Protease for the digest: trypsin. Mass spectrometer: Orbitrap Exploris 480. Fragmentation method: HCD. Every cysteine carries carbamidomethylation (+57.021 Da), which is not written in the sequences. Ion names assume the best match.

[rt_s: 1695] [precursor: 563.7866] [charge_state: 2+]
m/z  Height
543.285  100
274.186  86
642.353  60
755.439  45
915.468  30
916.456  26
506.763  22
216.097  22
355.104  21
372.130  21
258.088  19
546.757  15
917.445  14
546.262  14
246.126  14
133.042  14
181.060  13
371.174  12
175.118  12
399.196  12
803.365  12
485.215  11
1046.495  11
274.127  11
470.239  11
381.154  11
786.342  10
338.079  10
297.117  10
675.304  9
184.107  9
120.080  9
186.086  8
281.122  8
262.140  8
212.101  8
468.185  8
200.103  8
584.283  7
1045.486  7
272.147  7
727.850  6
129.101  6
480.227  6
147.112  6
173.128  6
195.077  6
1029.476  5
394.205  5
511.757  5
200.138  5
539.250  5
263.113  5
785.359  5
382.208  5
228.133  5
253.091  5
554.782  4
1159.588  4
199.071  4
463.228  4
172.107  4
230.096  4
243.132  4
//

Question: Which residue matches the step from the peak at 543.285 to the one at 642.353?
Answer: Subtraction gives 99.068, which matches the residue mass of valine (V) (99.068).

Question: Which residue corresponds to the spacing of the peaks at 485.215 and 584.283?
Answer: The step is 99.068; valine (V) has residue mass 99.068 and matches it.

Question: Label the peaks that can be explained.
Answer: 175.118 (y(1)); 274.186 (y(2)); 543.285 (y(5)); 272.147 (y(5)²⁺); 642.353 (y(6)); 755.439 (y(7)); 915.468 (y(8)); 506.763 (y(9)²⁺); 212.101 (b(2)); 372.130 (b(3)); 485.215 (b(4)); 584.283 (b(5)); 195.077 (b(2)-NH3); 355.104 (b(3)-NH3); 468.185 (b(4)-NH3); 184.107 (a(2)); 554.782 (precursor-H2O²⁺); 230.096 (PC-CO internal); 258.088 (PC internal); 371.174 (PCI internal); 470.239 (PCIV internal); 133.042 (immonium C(cam))

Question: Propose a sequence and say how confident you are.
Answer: NPCIVPGDVR (confident)